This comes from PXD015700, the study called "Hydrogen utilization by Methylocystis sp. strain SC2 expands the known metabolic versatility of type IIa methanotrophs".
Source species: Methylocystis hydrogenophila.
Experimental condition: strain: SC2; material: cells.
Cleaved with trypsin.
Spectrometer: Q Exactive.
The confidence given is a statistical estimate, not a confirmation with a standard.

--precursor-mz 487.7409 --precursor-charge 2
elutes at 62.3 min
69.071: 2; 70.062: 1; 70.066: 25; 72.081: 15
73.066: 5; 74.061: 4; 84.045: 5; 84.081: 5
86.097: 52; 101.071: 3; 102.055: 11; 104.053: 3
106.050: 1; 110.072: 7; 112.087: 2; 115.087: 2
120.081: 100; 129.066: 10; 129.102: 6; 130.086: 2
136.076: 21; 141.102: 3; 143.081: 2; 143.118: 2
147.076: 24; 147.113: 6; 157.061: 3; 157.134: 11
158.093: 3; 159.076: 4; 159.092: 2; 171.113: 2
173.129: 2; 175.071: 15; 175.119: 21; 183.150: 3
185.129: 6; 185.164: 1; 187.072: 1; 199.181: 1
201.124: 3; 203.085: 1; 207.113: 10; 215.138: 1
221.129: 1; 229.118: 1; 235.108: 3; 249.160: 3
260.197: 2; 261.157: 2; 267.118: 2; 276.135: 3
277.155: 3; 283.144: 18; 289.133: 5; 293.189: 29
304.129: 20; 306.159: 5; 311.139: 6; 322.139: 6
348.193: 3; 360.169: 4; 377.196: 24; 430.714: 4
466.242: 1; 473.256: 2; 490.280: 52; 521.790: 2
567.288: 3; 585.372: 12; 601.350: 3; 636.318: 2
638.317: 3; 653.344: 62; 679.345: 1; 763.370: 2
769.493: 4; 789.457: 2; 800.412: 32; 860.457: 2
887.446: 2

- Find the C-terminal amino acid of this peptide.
  Arginine (R)

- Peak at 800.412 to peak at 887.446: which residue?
  The step is 87.034; serine (S) has residue mass 87.032 and matches it.

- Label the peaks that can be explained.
  y1	175.12
y2	306.16
y3	377.20
y4	490.28
y5	653.34
y6	800.41
y7	887.45
b2	175.07
b3	322.14
y1-NH3	158.09
y2-NH3	289.13
y3-NH3	360.17
y4-NH3	473.26
y5-NH3	636.32
b2-H2O	157.06
b3-H2O	304.13
a2	147.08
internal LA-CO	157.13
internal LA	185.13
internal AM	203.09
internal SF-CO	207.11
internal SF	235.11
internal YL-CO	249.16
internal YL	277.16
internal FY-CO	283.14
internal FY	311.14
internal YLA	348.19
Imm-L/I	86.10
Imm-M	104.05
Imm-R-NH3	112.09
Imm-F	120.08
Imm-Y	136.08

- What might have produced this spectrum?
  SSFYLAMR
Confidence: 99%

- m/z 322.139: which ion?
  m/z 322.139 is due to b3, that is, the first 3 residues (SSF), charge 1+.

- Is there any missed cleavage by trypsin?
  No missed cleavages.

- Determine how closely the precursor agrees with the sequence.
  The m/z should be 487.7418 in theory, so the error is -1.9 ppm.